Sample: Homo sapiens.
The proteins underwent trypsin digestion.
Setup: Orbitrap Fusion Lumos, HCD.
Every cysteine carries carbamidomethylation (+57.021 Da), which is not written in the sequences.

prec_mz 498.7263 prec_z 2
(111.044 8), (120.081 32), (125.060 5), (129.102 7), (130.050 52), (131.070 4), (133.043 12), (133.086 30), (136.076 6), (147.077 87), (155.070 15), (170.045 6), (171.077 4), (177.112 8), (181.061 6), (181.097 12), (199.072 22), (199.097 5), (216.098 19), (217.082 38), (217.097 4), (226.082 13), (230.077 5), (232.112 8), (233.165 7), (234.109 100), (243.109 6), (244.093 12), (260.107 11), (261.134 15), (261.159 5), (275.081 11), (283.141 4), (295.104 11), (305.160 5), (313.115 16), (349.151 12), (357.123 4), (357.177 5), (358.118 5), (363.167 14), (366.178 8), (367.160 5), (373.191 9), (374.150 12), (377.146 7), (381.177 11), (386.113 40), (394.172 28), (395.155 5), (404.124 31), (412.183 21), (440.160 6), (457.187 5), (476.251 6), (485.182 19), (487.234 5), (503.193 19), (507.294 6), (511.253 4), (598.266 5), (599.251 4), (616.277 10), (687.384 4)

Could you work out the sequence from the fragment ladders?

Precursor m/z 498.7263 at 2+ works out to 995.438 Da neutral mass.

y series, read from the C-terminus, beginning at water plus a proton (19.018):
y1 147.077: +128.059 = Q
y2 234.109: +87.032 = S
y3 381.177: +147.068 = F
Difference between MH+ and the last y ion: 615.27 = an unresolved gap

From a start of one proton (1.007), the b ions read from the N-terminal end:
b2 244.093: +243.086 = a gap (could be D + Q, or E + N, or G + W, in either order)
b3 404.124: +160.031 = C(+57.02)
b4 503.193: +99.069 = V
b5 616.277: +113.084 = L/I
Between the last b ion and the whole peptide (MH+ - H2O): 362.16 = an unresolved gap

Partial sequence: (243.086 Da)CVLFSQ. L = Leu or Ile.

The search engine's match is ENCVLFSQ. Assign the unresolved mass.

EN accounts for the 243.086 gap (calc. 243.086).
The whole peptide comes to 995.438 Da, against 995.438 measured.

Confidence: 0.99
Explained peaks: 147.08 -> y1; 234.11 -> y2; 381.18 -> y3; 244.09 -> b2; 404.12 -> b3; 503.19 -> b4; 616.28 -> b5; 130.05 -> y1-NH3; 217.08 -> y2-NH3; 363.17 -> y3-H2O; 476.25 -> y4-H2O; 226.08 -> b2-H2O; 386.11 -> b3-H2O; 485.18 -> b4-H2O; 598.27 -> b5-H2O; 599.25 -> b5-NH3; 216.10 -> a2; 232.11 -> CV-CO internal; 233.17 -> LF-CO internal; 260.11 -> CV internal; 261.16 -> LF internal; 275.08 -> NC internal; 373.19 -> CVL internal; 374.15 -> NCV internal; 487.23 -> NCVL internal; 120.08 -> imm F; 133.04 -> imm C(cam)